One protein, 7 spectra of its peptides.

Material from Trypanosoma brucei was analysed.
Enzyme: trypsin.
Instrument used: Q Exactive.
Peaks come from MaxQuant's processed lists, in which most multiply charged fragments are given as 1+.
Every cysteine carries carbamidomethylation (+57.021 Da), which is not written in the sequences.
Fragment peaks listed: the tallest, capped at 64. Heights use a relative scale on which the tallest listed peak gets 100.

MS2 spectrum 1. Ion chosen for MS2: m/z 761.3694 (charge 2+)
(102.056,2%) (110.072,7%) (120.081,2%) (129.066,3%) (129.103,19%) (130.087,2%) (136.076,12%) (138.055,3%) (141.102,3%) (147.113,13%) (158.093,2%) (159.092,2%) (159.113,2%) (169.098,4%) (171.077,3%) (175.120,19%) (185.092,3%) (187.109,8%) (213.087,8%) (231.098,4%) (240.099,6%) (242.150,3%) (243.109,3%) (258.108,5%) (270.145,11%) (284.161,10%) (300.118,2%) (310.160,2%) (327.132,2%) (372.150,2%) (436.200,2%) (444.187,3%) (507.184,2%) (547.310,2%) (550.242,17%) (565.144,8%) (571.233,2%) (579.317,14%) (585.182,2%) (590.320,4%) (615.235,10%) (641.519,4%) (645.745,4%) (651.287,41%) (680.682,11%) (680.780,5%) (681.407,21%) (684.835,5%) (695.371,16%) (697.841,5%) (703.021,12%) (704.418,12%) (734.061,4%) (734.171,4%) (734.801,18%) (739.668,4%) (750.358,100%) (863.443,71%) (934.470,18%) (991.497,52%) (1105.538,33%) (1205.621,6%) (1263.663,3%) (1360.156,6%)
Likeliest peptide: VSTENGAIVTNCTR, probability 99%
Annotated peaks: 102.06: Imm-E, 129.07: internal GA, 158.09: y1-NH3, 159.11: a2, 169.10: b2-H2O, 175.12: y1, 187.11: b2, 213.09: internal TE-H2O, 231.10: internal TE, 242.15: internal GAI, 243.11: internal NGA, 270.15: b3-H2O, 372.15: internal ENGA, 436.20: y3, 550.24: y4, 571.23: b6-NH3, 651.29: y5, 750.36: y6, 863.44: y7, 934.47: y8, 991.50: y9, 1105.54: y10

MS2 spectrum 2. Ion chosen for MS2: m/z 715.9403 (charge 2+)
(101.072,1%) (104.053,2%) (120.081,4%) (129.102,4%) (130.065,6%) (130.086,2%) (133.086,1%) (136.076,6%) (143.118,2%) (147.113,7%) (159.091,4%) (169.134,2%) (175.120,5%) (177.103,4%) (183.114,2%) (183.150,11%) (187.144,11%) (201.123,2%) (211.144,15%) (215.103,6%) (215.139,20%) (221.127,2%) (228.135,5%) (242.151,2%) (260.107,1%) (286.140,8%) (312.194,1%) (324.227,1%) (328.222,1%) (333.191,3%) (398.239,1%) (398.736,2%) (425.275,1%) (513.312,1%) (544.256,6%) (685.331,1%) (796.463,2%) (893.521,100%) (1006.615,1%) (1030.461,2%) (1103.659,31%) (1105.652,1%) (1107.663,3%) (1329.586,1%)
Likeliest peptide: TLLPLPPVQLPSR, probability 99%
Annotated peaks: 101.07: Imm-Q, 175.12: y1, 183.15: internal LP-CO, 187.14: a2, 211.14: internal LP, 215.14: b2, 228.14: internal VQ, 242.15: internal QL, 324.23: internal LLP, 328.22: b3, 398.74: y7 2+, 425.28: b4, 796.46: y7, 893.52: y8, 1006.62: y9, 1103.66: y10

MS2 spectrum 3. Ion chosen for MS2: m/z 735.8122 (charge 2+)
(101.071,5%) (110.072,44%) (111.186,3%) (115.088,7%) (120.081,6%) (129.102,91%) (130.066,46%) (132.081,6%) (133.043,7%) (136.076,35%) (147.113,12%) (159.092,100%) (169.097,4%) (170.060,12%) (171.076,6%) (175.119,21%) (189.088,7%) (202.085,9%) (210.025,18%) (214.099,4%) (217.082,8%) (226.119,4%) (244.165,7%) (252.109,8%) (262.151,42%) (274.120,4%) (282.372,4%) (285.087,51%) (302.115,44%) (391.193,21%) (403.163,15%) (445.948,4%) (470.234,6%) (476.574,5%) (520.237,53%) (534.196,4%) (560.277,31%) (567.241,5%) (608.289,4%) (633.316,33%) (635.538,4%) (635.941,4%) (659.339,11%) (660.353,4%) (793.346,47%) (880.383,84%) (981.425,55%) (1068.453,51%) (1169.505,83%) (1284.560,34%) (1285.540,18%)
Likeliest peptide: WDTSTSCIEESR, probability 99%
Annotated peaks: 133.04: Imm-C(cam), 159.09: Imm-W, 171.08: internal TS-H2O, 175.12: y1, 189.09: internal TS, 217.08: internal DT, 262.15: y2, 274.12: a2, 302.12: b2, 391.19: y3, 403.16: b3, 520.24: y4, 633.32: y5, 793.35: y6, 880.38: y7, 981.43: y8, 1068.45: y9, 1169.51: y10, 1284.56: y11

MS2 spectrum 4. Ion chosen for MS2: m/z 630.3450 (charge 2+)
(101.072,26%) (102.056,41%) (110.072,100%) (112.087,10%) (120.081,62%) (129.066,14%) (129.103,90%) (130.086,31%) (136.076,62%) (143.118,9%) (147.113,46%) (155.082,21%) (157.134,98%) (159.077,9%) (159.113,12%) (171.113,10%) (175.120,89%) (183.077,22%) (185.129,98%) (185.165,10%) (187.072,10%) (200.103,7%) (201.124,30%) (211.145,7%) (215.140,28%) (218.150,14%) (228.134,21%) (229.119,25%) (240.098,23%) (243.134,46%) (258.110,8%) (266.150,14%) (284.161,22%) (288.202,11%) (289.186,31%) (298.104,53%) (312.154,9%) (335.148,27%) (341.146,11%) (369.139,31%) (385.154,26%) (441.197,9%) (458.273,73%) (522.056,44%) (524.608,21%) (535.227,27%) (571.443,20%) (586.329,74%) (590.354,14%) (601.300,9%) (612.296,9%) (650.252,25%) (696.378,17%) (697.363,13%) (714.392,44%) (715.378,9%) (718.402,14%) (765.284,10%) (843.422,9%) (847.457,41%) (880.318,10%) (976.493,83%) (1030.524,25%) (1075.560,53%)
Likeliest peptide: AIVEEQSTIAAK, probability 99%
Annotated peaks: 101.07: Imm-Q, 102.06: Imm-E, 129.10: y1-H2O, 130.09: y1-NH3, 147.11: y1, 157.13: a2, 185.13: b2, 201.12: y2-NH3, 218.15: y2, 289.19: y3, 590.35: y6, 718.40: y7, 847.46: y8, 976.49: y9, 1075.56: y10

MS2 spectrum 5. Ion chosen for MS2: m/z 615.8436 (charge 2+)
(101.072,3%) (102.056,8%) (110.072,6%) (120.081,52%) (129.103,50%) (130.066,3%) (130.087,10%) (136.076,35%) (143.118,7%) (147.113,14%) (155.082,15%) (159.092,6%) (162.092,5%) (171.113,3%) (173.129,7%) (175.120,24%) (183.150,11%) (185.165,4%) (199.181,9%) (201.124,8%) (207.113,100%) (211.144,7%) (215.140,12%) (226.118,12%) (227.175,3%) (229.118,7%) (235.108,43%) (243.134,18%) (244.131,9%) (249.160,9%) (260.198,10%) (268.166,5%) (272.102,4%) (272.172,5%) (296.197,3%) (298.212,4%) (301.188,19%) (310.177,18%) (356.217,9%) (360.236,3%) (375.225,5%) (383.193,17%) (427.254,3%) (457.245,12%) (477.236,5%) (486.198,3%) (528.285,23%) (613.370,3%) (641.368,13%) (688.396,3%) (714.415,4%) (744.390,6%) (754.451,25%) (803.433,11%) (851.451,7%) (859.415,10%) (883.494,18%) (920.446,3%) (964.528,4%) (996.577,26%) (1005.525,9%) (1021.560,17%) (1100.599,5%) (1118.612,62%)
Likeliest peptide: SFLELIAFYK, probability 99%
Annotated peaks: 102.06: Imm-E, 120.08: Imm-F, 129.10: y1-H2O, 130.09: y1-NH3, 136.08: Imm-Y, 147.11: y1, 199.18: internal LI-CO, 207.11: a2, 215.14: internal LE-CO, 227.18: internal LI, 235.11: b2, 243.13: internal LE, 298.21: internal LIA, 310.18: y2, 356.22: internal LEL, 427.25: internal ELIA, 457.25: y3, 477.24: b4, 528.29: y4, 641.37: y5, 754.45: y6, 883.49: y7, 996.58: y8

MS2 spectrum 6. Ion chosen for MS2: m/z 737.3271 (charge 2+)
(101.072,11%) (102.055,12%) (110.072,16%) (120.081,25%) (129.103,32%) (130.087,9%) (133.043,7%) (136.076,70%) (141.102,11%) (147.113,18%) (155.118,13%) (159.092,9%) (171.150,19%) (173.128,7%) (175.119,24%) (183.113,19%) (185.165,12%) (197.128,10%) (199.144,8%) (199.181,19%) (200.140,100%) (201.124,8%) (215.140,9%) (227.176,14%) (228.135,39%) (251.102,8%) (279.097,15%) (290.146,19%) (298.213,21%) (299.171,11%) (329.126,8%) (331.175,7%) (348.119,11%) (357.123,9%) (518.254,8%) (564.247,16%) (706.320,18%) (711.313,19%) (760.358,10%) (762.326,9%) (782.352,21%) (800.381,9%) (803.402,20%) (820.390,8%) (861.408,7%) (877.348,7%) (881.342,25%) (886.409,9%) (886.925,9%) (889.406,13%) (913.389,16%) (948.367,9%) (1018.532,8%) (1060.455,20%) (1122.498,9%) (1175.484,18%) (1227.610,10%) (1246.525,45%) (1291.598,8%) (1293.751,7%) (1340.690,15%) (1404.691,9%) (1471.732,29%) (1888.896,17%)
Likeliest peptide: NIADFMAFCQEK, probability 99%
Annotated peaks: 101.07: Imm-Q, 102.06: Imm-E, 120.08: Imm-F, 129.10: y1-H2O, 130.09: y1-NH3, 133.04: Imm-C(cam), 147.11: y1, 200.14: a2, 228.14: b2, 299.17: b3, 564.25: y4, 711.31: y5, 782.35: y6, 913.39: y7, 1060.46: y8, 1175.48: y9, 1246.53: y10

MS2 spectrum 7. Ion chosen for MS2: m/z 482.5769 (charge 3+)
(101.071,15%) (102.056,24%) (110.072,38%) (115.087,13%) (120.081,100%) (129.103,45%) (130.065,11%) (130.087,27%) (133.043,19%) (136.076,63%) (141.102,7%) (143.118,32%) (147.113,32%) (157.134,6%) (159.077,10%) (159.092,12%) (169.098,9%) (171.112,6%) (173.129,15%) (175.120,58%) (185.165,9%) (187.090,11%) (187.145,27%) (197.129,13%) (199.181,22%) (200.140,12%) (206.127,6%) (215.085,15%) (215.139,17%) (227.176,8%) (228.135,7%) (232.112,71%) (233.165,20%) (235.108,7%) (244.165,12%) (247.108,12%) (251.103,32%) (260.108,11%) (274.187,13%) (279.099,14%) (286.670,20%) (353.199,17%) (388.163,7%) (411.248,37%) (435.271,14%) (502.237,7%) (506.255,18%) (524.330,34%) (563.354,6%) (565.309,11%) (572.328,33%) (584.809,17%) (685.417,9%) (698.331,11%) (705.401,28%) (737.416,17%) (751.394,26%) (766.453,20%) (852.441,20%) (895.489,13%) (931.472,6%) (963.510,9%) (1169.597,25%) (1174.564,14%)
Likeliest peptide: CVQYEELLHVR, probability 99%
Annotated peaks: 101.07: Imm-Q, 102.06: Imm-E, 110.07: Imm-H, 133.04: a1, 136.08: Imm-Y, 175.12: y1, 206.13: y3 2+, 232.11: a2, 260.11: b2, 274.19: y2, 388.16: b3, 411.25: y3, 524.33: y4, 584.81: y9-H2O 2+, 766.45: y6, 895.49: y7, 1169.60: y9-NH3

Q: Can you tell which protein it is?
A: Dynein heavy chain, putative (Tb11.02.0760, Q386I6).